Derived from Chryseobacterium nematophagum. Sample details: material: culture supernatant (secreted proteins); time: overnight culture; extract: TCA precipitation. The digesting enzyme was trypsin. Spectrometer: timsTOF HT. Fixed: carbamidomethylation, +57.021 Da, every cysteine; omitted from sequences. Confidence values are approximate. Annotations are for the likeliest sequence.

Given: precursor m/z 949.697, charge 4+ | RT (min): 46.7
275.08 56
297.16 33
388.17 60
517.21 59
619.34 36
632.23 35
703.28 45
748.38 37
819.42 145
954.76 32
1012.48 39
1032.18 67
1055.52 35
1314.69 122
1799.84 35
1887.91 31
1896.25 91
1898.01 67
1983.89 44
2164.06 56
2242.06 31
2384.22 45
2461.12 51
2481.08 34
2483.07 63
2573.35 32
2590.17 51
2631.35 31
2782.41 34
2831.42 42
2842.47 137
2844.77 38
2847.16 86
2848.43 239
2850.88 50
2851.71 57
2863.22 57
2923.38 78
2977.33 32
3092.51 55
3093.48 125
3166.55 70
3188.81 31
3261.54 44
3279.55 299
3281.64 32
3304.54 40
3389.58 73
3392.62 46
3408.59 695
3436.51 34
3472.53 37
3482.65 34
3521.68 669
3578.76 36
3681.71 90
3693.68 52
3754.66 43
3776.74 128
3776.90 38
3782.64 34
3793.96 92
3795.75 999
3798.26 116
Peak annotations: {"y6": 619.34, "y7": 748.38, "y8": 819.42, "y13": 1314.69, "y28": 2923.38, "y30": 3093.48, "y31^3": 1055.52, "y32": 3279.55, "y33": 3408.59, "y34": 3521.68, "y35": 3681.71, "b2": 275.08, "b3": 388.17, "b4": 517.21, "b5": 632.23, "b6": 703.28, "b28": 2977.33, "y32-H2O": 3261.54, "p": 3795.75}
Sequence: NCLEDAGLTADEVDHINMHGTSTPLGDIAESNAISK
Certainty: 90%
Close rivals: -
Elemental formula: C156H251N45O61S2
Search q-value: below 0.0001
Source protein: 3-oxoacyl-[acyl-carrier-protein] synthase 2 (fabF, A0A3M7TJD1)
Location: 286-321
Taxon: Chryseobacterium nematophagum
Measured neutral mass: 3794.759 Da
Order taken from the database: G7-L8, T9-T23, P24-I28, S31-K36